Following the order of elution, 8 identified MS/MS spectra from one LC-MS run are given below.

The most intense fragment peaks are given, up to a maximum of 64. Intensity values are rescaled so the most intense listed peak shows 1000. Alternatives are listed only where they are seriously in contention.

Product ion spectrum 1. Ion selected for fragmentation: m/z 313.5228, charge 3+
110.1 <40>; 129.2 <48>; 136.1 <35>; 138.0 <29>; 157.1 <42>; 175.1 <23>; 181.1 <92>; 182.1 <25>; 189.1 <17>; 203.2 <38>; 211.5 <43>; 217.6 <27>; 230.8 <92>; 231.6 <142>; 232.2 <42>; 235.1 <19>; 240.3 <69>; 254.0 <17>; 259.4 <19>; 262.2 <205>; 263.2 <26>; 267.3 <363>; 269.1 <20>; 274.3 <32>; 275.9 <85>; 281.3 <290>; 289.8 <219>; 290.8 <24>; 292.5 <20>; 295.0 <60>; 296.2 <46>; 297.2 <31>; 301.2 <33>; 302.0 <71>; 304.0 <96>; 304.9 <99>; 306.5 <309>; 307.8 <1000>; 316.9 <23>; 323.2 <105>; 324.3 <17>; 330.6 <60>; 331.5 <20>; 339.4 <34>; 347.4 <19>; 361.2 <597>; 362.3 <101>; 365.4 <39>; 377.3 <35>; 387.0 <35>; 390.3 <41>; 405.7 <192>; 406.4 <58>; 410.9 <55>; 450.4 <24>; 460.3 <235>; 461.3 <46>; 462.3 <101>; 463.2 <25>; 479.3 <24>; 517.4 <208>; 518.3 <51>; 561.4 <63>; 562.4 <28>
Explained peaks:
| m/z | ion |
|---|---|
| 175.1 | y_1 |
| 262.2 | y_2 |
| 361.2 | y_3 |
| 181.1 | y_3^2+ |
| 460.3 | y_4 |
| 230.8 | y_4^2+ |
| 517.4 | y_5 |
| 405.7 | y_8^2+ |
| 323.2 | b_3 |
| 479.3 | b_5 |
| 289.8 | b_6^2+ |
| 157.1 | y_1-H2O |
| 462.3 | b_5-NH3 |
| 307.8 | p-H2O^3+ |
| 110.1 | Imm-H |
| 362.3 | y_3 isotope |
| 463.2 | b_5-NH3 isotope |
| 518.3 | y_5 isotope |
Best hit: KGHVGVVSR
Confidence: 99%
Other contenders: none in contention
Mass error: +0.9 ppm; Share of listed intensity explained: 55%; Cleavages seen: 7 of 8; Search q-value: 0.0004; Taxon: Bacillus subtilis

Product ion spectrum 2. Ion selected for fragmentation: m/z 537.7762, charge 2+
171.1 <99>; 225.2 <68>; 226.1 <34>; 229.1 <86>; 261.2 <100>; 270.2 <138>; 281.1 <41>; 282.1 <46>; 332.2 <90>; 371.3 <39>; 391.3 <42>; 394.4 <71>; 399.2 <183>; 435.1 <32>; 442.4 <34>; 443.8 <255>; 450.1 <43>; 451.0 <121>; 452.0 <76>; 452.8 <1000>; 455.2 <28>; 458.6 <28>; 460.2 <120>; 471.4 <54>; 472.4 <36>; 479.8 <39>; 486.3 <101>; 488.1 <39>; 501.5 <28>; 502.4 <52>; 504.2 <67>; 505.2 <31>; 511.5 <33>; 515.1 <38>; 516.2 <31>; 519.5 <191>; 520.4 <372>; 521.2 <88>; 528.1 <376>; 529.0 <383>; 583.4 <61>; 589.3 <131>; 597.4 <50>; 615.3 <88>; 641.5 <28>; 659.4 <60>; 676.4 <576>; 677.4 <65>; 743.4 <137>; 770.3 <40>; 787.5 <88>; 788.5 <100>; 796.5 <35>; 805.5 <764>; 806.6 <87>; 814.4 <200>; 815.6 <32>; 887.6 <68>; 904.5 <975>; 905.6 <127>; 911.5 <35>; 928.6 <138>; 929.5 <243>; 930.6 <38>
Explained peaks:
| m/z | ion |
|---|---|
| 261.2 | y_2 |
| 332.2 | y_3 |
| 460.2 | y_4 |
| 589.3 | y_5 |
| 676.4 | y_6 |
| 805.5 | y_7 |
| 904.5 | y_8 |
| 452.8 | y_8^2+ |
| 502.4 | y_9^2+ |
| 171.1 | b_2 |
| 270.2 | b_3 |
| 399.2 | b_4 |
| 486.3 | b_5 |
| 615.3 | b_6 |
| 743.4 | b_7 |
| 814.4 | b_8 |
| 928.6 | b_9 |
| 443.8 | y_8-H2O^2+ |
| 371.3 | a_4 |
| 529.0 | p-H2O^2+ |
| 677.4 | y_6 isotope |
| 806.6 | y_7 isotope |
| 815.6 | b_8 isotope |
| 905.6 | y_8 isotope |
Best hit: AVVESEQANK
Confidence: 99%
Other contenders: none in contention
Mass error: +2.4 ppm; Share of listed intensity explained: 66%; Cleavages seen: 9 of 9; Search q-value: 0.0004; Taxon: Bacillus subtilis

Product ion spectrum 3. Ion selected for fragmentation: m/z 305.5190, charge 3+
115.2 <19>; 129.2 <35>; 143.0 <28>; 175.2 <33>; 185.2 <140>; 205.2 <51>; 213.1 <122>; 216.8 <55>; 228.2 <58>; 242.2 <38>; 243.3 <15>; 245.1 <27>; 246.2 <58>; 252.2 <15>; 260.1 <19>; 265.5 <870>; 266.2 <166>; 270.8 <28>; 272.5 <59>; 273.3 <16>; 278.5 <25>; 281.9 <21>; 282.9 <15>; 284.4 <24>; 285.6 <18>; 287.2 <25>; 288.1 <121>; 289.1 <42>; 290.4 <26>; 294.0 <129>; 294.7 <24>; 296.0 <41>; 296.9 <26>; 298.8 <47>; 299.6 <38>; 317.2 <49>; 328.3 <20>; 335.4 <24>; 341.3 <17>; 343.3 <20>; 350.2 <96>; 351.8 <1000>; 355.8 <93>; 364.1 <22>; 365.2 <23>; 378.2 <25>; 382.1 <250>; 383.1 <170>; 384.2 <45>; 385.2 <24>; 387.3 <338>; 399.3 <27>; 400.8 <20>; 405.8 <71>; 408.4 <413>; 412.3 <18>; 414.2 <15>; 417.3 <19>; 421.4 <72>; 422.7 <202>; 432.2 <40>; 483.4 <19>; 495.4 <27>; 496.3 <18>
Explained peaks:
| m/z | ion |
|---|---|
| 175.2 | y_1 |
| 246.2 | y_2 |
| 317.2 | y_3 |
| 432.2 | y_4 |
| 408.4 | y_8^2+ |
Best hit: VKALADAAR
Confidence: 90%
Other contenders: none in contention
Mass error: +0.7 ppm; Share of listed intensity explained: 11%; Cleavages seen: 5 of 8; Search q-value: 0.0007; Taxon: Bacillus subtilis

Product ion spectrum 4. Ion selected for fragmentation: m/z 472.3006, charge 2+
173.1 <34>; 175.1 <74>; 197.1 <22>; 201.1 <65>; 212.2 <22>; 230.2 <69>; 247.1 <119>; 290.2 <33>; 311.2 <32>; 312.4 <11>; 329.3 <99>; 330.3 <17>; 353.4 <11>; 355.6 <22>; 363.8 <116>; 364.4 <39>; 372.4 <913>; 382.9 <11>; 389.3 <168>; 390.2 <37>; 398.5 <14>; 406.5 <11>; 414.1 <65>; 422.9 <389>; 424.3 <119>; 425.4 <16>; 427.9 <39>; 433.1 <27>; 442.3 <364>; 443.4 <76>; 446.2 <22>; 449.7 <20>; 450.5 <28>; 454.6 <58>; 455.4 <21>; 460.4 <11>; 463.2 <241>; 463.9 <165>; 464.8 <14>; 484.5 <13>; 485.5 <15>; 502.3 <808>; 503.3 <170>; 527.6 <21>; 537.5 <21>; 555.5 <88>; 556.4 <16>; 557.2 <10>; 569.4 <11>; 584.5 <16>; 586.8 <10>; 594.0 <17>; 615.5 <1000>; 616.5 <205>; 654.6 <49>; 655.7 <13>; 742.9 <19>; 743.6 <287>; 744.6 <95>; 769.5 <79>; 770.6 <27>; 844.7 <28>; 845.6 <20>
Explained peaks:
| m/z | ion |
|---|---|
| 175.1 | y_1 |
| 290.2 | y_2 |
| 389.3 | y_3 |
| 502.3 | y_4 |
| 615.5 | y_5 |
| 743.6 | y_6 |
| 372.4 | y_6^2+ |
| 844.7 | y_7 |
| 422.9 | y_7^2+ |
| 201.1 | b_2 |
| 329.3 | b_3 |
| 442.3 | b_4 |
| 555.5 | b_5 |
| 654.6 | b_6 |
| 769.5 | b_7 |
| 311.2 | b_3-H2O |
| 424.3 | b_4-H2O |
| 537.5 | b_5-H2O |
| 173.1 | a_2 |
| 463.2 | p-H2O^2+ |
| 390.2 | y_3 isotope |
| 443.4 | b_4 isotope |
| 503.3 | y_4 isotope |
| 556.4 | b_5 isotope |
| 616.5 | y_5 isotope |
| 655.7 | b_6 isotope |
| 744.6 | y_6 isotope |
| 770.6 | b_7 isotope |
| 845.6 | y_7 isotope |
Best hit: VTKIIVDR
Confidence: 99%
Other contenders: none in contention
Mass error: +0.5 ppm; Share of listed intensity explained: 83%; Cleavages seen: 7 of 7; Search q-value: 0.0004; Taxon: Bacillus subtilis

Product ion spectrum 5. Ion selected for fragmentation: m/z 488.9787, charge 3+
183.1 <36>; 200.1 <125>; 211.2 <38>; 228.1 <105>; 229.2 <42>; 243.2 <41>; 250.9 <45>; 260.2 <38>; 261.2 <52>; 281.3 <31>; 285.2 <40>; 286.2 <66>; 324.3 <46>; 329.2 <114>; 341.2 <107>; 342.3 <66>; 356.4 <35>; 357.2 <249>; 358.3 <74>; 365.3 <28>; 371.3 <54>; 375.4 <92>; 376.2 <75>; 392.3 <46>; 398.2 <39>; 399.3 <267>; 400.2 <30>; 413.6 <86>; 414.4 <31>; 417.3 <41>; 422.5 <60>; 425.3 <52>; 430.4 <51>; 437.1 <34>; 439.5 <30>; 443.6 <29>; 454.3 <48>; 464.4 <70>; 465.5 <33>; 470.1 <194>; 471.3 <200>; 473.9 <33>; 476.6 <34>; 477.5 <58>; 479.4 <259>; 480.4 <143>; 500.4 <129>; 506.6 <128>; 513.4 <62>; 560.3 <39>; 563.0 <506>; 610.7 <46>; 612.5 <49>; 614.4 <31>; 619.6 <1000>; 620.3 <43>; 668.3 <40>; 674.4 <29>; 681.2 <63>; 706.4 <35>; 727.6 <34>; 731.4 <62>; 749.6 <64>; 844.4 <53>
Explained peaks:
| m/z | ion |
|---|---|
| 500.4 | y_5 |
| 357.2 | y_7^2+ |
| 506.6 | y_10^2+ |
| 563.0 | y_11^2+ |
| 619.6 | y_12^2+ |
| 413.6 | y_12^3+ |
| 228.1 | b_2 |
| 341.2 | b_3 |
| 454.3 | b_4 |
| 329.2 | y_3-NH3 |
| 200.1 | a_2 |
Best hit: NLLLIKGNVPGAKK
Confidence: 90%
Other contenders: none in contention
Mass error: -3.1 ppm; Share of listed intensity explained: 44%; Cleavages seen: 5 of 13; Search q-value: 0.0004; Taxon: Bacillus subtilis

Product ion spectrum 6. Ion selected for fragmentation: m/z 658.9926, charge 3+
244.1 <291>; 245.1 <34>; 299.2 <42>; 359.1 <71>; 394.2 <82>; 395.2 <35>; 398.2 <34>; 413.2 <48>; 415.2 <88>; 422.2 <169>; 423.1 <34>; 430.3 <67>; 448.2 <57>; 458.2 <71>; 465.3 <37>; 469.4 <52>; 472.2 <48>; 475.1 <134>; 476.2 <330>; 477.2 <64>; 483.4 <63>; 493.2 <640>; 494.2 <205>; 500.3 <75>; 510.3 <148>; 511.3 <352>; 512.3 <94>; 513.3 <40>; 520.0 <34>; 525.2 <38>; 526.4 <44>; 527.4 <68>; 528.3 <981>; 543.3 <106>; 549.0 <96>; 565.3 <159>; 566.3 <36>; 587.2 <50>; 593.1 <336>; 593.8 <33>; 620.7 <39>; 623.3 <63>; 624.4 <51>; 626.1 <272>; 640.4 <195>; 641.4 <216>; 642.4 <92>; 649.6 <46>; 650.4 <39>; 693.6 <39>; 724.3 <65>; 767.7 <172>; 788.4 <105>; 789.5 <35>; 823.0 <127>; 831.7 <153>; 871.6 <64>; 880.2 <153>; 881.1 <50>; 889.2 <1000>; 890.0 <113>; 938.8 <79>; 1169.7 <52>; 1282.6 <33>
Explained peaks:
| m/z | ion |
|---|---|
| 565.3 | y_4 |
| 693.6 | y_5 |
| 469.4 | y_7^2+ |
| 767.7 | y_12^2+ |
| 831.7 | y_13^2+ |
| 889.2 | y_14^2+ |
| 593.1 | y_14^3+ |
| 938.8 | y_15^2+ |
| 520.0 | b_9^2+ |
| 1282.6 | b_11 |
| 788.4 | y_6-H2O |
| 626.1 | y_15^3+ or b_6-NH3 |
| 566.3 | y_4 isotope |
Best hit: VVDQSNHEEMLKYNLR
Confidence: 99%
Other contenders: none in contention
Mass error: -3.5 ppm; Share of listed intensity explained: 29%; Cleavages seen: 7 of 15; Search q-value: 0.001; Taxon: Bacillus subtilis

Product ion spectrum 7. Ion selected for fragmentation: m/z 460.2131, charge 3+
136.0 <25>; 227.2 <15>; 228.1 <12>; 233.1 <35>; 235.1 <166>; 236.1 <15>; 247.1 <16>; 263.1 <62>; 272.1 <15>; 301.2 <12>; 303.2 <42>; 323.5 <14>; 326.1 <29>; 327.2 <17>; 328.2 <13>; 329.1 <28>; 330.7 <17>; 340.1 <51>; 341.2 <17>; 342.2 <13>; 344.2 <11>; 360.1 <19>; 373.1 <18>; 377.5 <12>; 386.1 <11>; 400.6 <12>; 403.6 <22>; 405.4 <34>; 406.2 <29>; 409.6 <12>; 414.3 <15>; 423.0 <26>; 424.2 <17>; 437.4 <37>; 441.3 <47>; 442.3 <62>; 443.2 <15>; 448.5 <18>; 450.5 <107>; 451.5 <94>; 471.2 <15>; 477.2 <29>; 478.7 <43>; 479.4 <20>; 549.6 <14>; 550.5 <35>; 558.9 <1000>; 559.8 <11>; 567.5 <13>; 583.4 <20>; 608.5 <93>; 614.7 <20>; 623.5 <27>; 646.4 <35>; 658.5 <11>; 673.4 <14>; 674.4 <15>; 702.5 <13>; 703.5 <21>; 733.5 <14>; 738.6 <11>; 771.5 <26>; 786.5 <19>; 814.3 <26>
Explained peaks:
| m/z | ion |
|---|---|
| 303.2 | y_2 |
| 646.4 | y_5 |
| 405.4 | y_6^2+ |
| 478.7 | y_7^2+ |
| 558.9 | y_8^2+ |
| 608.5 | y_9^2+ |
| 263.1 | b_2 |
| 423.0 | b_3 |
| 235.1 | a_2 |
Best hit: YVC[Carbamidomethyl]FYPMDKR
Confidence: 99%
Other contenders: none in contention
Mass error: -2.5 ppm; Share of listed intensity explained: 54%; Cleavages seen: 6 of 9; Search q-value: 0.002; Taxon: Bacillus subtilis

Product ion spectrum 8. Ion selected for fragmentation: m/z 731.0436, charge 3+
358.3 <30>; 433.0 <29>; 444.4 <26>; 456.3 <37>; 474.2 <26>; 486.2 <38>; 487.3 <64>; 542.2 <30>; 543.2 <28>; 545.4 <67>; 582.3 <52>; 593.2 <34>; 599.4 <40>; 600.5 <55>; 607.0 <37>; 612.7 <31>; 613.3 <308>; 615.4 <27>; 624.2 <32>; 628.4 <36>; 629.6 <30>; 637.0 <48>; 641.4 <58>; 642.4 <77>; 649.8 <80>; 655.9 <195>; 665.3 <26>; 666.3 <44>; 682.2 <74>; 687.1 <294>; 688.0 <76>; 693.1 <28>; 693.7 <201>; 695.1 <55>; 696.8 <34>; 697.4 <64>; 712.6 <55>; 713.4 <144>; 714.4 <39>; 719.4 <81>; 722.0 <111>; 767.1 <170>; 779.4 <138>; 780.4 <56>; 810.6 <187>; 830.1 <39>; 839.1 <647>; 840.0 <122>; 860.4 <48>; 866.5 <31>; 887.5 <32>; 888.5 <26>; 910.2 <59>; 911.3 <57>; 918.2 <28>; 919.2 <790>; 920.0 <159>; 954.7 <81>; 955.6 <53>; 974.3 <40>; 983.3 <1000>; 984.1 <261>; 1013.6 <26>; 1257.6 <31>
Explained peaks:
| m/z | ion |
|---|---|
| 474.2 | y_4 |
| 545.4 | y_5 |
| 887.5 | y_8 |
| 687.1 | y_13^2+ |
| 767.1 | y_14^2+ |
| 810.6 | y_15^2+ |
| 839.1 | y_16^2+ |
| 919.2 | y_17^2+ |
| 613.3 | y_17^3+ |
| 954.7 | y_18^2+ |
| 983.3 | y_19^2+ |
| 655.9 | y_19^3+ |
| 693.7 | y_20^3+ |
| 456.3 | y_4-H2O |
| 649.8 | y_19-H2O^3+ |
| 641.4 | b_7-H2O |
Best hit: LLGAC[Carbamidomethyl]GSC[Carbamidomethyl]PSSTITLKAGIER
Confidence: 99%
Other contenders: none in contention
Mass error: -2.1 ppm; Share of listed intensity explained: 60%; Cleavages seen: 11 of 20; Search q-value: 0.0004

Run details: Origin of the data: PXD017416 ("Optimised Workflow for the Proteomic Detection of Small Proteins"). Sample origin: Bacillus subtilis subsp. subtilis str. 168. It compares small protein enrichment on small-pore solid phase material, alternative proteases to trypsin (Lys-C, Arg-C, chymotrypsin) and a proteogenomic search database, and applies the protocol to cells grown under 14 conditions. Recorded for this sample: strain: 168 trp+; material: cells (intracellular proteins); extract: Arg-C digest; method: LTQ Orbitrap Elite, CID. Proteins were digested with trypsin. Ion dissociation was performed by CID. Fragments were measured at unit resolution, so match them within 0.5 m/z.